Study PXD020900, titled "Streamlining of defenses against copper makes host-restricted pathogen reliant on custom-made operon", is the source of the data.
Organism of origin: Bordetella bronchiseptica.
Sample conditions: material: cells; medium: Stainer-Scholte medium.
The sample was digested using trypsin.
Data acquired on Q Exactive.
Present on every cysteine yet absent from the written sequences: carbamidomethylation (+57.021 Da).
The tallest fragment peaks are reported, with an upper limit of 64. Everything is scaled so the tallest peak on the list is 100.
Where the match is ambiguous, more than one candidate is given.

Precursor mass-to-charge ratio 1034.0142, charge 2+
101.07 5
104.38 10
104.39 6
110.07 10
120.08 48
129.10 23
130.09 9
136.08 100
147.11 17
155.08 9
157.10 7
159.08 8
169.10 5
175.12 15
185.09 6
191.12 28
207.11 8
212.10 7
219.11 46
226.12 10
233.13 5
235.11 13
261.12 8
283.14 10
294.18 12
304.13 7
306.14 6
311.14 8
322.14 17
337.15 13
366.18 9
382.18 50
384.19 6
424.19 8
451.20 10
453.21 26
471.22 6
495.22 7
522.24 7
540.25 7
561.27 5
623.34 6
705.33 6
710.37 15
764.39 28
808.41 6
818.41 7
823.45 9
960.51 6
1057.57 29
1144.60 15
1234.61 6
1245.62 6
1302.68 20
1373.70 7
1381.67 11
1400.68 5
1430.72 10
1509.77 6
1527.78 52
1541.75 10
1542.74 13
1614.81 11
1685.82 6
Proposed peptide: AFYASPGAGTSPHLSSELFK (99%)
Mods: none
Monoisotopic mass: 2066.0109 Da
Error: +1.4 ppm
Share of listed intensity explained: 78%
Cleavages seen: 15 of 19
Protein match: Tripartite tricarboxylate transporter family receptor (L490_0923, A0ABR4RGP8)
Species: Bordetella bronchiseptica
Peak assignments:
ion	m/z
immonium Y	136.08
y15	1527.78
b3	382.18
immonium F	120.08
b2	219.11
y9	1057.57
a2	191.12
y15^2	764.39
b4	453.21
y1-H2O	129.10
y12	1302.68
internal YAS	322.14
y1	147.11
y10	1144.60
y6	710.37
internal YA	235.11
y2	294.18
y16	1614.81
immonium H	110.07
y14	1430.72
internal PGAG	283.14
internal PGA	226.12
y1-NH3	130.09
y7	823.45
internal PG	155.08
internal YA-CO	207.11
internal FY	311.14
internal AS	159.08
y13	1373.70
internal SP-CO	157.10
internal YAS-H2O	304.13
b5-H2O	522.24
b5	540.25
y15-H2O	1509.77
y5	623.34
y17	1685.82
internal PGAGTS	471.22
y8	960.51
internal SP	185.09